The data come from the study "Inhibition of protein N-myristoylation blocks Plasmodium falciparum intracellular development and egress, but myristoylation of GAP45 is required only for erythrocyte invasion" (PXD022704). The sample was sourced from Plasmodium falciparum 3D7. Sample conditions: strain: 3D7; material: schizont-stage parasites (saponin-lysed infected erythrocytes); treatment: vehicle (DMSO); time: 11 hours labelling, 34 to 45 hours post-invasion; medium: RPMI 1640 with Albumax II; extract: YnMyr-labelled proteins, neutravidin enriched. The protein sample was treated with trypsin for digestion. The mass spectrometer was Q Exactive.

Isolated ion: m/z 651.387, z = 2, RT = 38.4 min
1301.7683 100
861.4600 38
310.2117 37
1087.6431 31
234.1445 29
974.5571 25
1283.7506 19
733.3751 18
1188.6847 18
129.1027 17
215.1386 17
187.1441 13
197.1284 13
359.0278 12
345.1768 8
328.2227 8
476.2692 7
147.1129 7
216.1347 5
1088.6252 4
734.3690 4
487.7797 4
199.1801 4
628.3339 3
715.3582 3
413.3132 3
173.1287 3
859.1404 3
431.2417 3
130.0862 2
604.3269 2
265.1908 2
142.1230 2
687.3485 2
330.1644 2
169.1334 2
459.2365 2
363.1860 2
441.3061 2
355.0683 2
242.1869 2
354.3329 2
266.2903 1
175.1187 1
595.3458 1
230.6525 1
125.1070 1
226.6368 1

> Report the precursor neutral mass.
Result 1300.759 Da; calc: (m/z − 1.00728) × 2.

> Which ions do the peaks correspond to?
- y1-H2O, 129.10
- y1-NH3, 130.09
- y1, 147.11
- a2, 187.14
- b2-H2O, 197.13
- b2, 215.14
- y2-H2O, 216.13
- y2, 234.14
- int(LK), 242.19
- b3-H2O, 310.21
- b3, 328.22
- int(LES), 330.16
- y3-H2O, 345.18
- y3, 363.19
- a4, 413.31
- y7(2+), 431.24
- b4, 441.31
- y4-NH3, 459.24
- y4, 476.27
- y8(2+), 487.78
- y5, 604.33
- y6-H2O, 715.36
- y6, 733.38
- y7, 861.46
- y8, 974.56
- y9, 1087.64
- y10, 1188.68
- prec, 1301.77

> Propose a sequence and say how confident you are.
LTLLKEQLESK, probability 99%

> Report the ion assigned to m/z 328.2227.
m/z 328.2227 is assigned as b3, that is, the first 3 residues (LTL), charge 1+.

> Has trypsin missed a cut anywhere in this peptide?
The peptide has 1, after K5.